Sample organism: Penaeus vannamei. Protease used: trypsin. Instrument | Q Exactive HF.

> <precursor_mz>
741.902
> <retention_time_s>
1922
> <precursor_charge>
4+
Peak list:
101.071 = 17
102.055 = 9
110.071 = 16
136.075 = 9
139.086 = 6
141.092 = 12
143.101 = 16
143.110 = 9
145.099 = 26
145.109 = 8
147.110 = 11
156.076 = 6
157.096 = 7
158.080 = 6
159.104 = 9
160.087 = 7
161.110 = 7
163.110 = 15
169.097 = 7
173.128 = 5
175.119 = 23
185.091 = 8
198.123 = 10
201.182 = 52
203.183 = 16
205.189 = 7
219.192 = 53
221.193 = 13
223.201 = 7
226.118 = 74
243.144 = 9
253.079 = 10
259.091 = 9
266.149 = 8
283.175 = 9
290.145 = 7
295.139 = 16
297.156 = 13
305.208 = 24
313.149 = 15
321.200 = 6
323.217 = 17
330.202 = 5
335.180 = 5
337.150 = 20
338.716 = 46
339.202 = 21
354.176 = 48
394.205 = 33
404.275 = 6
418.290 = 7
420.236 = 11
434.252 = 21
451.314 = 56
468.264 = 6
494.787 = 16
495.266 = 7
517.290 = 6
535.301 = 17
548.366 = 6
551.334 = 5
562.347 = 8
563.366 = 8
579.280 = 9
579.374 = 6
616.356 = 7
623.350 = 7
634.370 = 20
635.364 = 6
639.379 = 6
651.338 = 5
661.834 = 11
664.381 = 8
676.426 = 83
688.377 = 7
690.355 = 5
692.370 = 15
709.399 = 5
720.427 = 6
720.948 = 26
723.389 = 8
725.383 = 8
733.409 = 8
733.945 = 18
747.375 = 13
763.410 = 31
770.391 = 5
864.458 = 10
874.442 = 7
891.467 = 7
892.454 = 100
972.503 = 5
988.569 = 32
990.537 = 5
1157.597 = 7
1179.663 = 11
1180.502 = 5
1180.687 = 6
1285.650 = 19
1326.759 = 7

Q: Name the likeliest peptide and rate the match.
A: (itraq8)-ETVEEPPAQPQQPQLPSQPQK(itraq8) 99%

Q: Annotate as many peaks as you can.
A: y1 at 451.314, y2 at 579.374, y3 at 676.426, y3^2 at 338.716, y6 at 988.569, y6^2 at 494.787, y7^2 at 551.334, y9 at 1326.759, b1 at 434.252, b2 at 535.301, b3 at 634.370, b4 at 763.410, b5 at 892.454, b8 at 1157.597, b9 at 1285.650, y2-17 at 562.347, y3-17^2 at 330.202, b2-18 at 517.290, b3-18 at 616.356, b5-18 at 874.442, a5 at 864.458, int(PPA) at 266.149, int(PSQ-18) at 295.139, int(PAQ) at 297.156, int(PSQ) at 313.149, int(PQL) at 339.202, int(QPQ) at 354.176, int(PPAQ) at 394.205, int(PQQPQL) at 692.370, Q immonium at 101.071, E immonium at 102.055

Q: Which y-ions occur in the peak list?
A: y1, y2, y3, y6, y7 and y9.

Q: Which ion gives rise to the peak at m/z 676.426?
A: m/z: 676.426 | Ion: y3 | Description: the last 3 residues (PQK), charge 1+

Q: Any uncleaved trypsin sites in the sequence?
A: No, none.

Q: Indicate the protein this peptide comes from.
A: Putative eukaryotic translation initiation factor 4 gamma 1-like isoform X2 (C7M84_020126, A0A3R7PWX2), residues 18 to 38; the same sequence is also encoded elsewhere (other genes: 1).